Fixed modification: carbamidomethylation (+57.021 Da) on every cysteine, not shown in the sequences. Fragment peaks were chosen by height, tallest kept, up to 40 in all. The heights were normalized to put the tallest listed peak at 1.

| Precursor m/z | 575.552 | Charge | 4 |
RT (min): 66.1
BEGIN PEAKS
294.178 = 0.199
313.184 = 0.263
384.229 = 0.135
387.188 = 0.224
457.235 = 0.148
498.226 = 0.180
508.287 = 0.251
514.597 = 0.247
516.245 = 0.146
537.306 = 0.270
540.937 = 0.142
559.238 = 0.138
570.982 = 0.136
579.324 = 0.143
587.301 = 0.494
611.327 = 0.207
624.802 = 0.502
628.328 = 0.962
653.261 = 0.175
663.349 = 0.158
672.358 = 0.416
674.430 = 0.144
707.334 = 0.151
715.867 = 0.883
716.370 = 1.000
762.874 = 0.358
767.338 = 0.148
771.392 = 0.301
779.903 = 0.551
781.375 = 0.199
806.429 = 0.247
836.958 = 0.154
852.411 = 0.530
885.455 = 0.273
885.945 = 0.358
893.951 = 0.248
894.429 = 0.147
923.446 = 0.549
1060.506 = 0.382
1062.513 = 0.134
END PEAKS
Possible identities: {"LQASLDLQSGILHAAEDKDFK": "near certain, 99%"}
Modifications: none
Elemental formula: C101H163N27O34
Matched intensity: 64%
Backbone bonds with an ion: 13 of 20
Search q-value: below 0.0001
Labelled peaks: 294.178: y2, 537.306: y4, 781.375: y6, 852.411: y7, 923.446: y8, 1060.506: y9, 587.301: y10²⁺, 672.358: y12²⁺, 715.867: y13²⁺, 779.903: y14²⁺, 893.951: y16²⁺, 313.184: b3, 628.328: b6, 663.349: y12-H2O²⁺, 771.392: y14-NH3²⁺, 885.455: y16-NH3²⁺, 387.188: int ASLD, 716.370: y13²⁺ 13C

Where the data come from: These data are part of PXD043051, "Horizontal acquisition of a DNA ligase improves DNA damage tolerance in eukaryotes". The sample was obtained from Adineta vaga. Recorded for this sample: material: whole animal soluble protein extract. The sample was digested using trypsin. Instrument used: timsTOF Pro.